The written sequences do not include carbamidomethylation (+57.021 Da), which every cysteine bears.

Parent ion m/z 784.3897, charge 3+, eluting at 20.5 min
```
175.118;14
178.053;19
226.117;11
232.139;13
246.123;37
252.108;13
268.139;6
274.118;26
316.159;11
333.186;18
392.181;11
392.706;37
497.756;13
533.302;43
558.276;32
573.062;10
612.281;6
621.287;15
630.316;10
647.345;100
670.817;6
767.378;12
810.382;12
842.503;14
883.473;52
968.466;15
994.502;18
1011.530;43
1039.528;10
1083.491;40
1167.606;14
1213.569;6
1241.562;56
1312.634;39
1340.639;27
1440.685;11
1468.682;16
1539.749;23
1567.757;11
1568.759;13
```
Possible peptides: {"SWQRPQGQDTGVQVHNSLTGR": "very strong, 99%"}
Mass error: -2.3 ppm
Taxon: Mus musculus
Precursor neutral mass: 2350.147 Da
Peak labels: y1 (175.12) | y2 (232.14) | y3 (333.19) | y5 (533.30) | y6 (647.35) | y7(2+) (392.71) | y8 (883.47) | y9 (1011.53) | y11 (1167.61) | y15 (1568.76) | y19(2+) (1039.53) | b2 (274.12) | b4 (558.28) | b8 (968.47) | b9 (1083.49) | b11 (1241.56) | b11(2+) (621.29) | b12 (1340.64) | b12(2+) (670.82) | b13 (1468.68) | b14 (1567.76) | y3-NH3 (316.16) | y6-NH3 (630.32) | y7-NH3 (767.38) | y9-NH3 (994.50) | y9-NH3(2+) (497.76) | b11-H2O(2+) (612.28) | a2 (246.12) | a11 (1213.57) | a12 (1312.63) | a13 (1440.69) | int(PQ) (226.12) | int(HN) (252.11)

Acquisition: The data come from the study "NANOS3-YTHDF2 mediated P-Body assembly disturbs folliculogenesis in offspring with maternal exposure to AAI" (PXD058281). The specimen is from Mus musculus. Sample details: extract: DDX6 immunoprecipitation. The digestion used trypsin. Spectra from Q Exactive HF, fragmentation method HCD.